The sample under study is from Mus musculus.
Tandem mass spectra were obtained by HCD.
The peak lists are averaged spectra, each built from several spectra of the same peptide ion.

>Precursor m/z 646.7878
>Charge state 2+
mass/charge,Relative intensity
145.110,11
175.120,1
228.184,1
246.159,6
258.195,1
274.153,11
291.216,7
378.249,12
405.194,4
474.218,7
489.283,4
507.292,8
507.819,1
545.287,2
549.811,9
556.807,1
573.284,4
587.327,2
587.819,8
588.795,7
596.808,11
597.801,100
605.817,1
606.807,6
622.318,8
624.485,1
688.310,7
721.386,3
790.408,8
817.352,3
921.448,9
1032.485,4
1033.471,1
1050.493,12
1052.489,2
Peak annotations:
291.216	y1 +K[iTRAQ4plex]
378.249	y2 +S
507.292	y3 +E
622.318	y4 +D
721.386	y5 +V
274.153	b1 +[iTRAQ4plex]-E
405.194	b2 +M
489.283	y3-H2O
790.408	y6-H3PO4
921.448	y7-H3PO4
474.218	b3-H3PO4
573.284	b4-H3PO4
688.310	b5-H3PO4
817.352	b6-H3PO4
246.159	a1
597.801	prec-H3PO4^2+
145.110	cleaved tag
Top hit: [iTRAQ4plex]-EMS[Phospho]VDESK[iTRAQ4plex] 99%
Modifications: an iTRAQ 4-plex tag on the N-terminus, phosphorylation on S3 and an iTRAQ 4-plex tag on K8; Molecular formula: C44[13C]6H86N11[15N]2O22PS; Calculated monoisotopic mass: 1291.5611 Da; Matched intensity: 74%; Bonds covered: 7 of 7; Source protein: Leiomodin-1 (Lmod1, Q8BVA4); Protein's organism: Mus musculus; Residues the ladder does not order: none